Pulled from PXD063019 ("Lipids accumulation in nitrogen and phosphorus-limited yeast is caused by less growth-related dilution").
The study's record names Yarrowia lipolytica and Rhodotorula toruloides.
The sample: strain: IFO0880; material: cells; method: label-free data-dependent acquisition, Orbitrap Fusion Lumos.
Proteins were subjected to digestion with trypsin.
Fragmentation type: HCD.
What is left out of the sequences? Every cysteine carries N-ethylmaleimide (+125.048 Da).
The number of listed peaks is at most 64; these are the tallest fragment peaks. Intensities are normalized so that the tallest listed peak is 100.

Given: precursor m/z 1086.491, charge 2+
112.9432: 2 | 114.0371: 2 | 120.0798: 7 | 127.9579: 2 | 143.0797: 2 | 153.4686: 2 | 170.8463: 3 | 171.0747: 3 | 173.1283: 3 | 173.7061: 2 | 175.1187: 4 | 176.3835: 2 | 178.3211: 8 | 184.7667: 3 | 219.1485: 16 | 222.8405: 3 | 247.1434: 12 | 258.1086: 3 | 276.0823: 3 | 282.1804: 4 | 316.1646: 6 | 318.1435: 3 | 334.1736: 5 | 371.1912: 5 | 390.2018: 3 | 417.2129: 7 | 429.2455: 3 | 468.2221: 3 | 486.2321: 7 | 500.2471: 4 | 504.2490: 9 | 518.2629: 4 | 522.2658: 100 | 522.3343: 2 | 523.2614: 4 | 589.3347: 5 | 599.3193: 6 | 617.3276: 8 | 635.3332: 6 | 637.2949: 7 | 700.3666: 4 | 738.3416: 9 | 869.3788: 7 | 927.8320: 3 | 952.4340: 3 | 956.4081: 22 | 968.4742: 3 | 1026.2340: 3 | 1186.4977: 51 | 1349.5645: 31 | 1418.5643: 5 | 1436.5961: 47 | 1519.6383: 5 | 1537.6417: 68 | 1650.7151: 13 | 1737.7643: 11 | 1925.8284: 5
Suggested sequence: VFSTSITSYTESMTDPSYR
Estimated confidence: 0.99
Other candidates: none
PTMs: none | Intensity explained: 64% | Measured neutral mass: 2170.967 Da
Ion assignments:
mz,ion
175.1187,y1
637.2949,y5
738.3416,y6
869.3788,y7
956.4081,y8
1186.4977,y10
1349.5645,y11
1436.5961,y12
1537.6417,y13
1737.7643,y15
1925.8284,y17
247.1434,b2
334.1736,b3
635.3332,b6
1650.7151,b15
1418.5643,y12-H2O
1519.6383,y13-H2O
316.1646,b3-H2O
417.2129,b4-H2O
504.2490,b5-H2O
617.3276,b6-H2O
968.4742,b9-H2O
219.1485,a2
120.0798,immonium F